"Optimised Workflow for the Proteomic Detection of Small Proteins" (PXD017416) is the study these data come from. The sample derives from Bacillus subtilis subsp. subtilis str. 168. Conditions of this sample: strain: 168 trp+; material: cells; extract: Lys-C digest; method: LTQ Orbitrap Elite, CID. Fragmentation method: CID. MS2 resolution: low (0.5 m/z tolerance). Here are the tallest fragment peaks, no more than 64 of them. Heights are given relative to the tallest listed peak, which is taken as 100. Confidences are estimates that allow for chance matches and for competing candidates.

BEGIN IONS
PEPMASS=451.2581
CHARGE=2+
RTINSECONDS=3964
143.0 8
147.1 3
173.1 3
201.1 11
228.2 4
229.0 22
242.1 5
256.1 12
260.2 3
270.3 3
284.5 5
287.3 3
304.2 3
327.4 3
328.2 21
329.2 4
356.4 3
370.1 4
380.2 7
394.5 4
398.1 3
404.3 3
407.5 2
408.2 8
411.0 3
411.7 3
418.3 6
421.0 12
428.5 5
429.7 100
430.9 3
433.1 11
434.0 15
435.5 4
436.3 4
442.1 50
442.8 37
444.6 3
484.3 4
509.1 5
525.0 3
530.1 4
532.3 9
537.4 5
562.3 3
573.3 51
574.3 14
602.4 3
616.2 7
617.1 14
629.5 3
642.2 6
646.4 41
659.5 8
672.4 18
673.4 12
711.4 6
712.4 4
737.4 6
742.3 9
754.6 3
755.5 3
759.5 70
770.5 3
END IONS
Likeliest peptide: [Carbamyl]-VLNNGTLK [85%]; other [15%]
Elemental formula: C38H68N12O13; Calculated mass: 900.5029 Da; Precursor error: -1.4 ppm; Share of listed intensity explained: 32%; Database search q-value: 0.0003; Protein match: Pyruvate kinase (pyk, P80885); Location: 146-153; Species: Bacillus subtilis; Observed mass: 900.502 Da; Order taken from the database: G5-T6
Fragment assignments:
y1: 147.1
y2: 260.2
y4: 418.3
y5: 532.3
y6: 646.4
y7: 759.5
b1: 143.0
b2: 256.1
b4: 484.3
y2-H2O: 242.1
y7-NH3: 742.3
b7-H2O: 737.4
a2: 228.2
precursor-H2O++: 442.1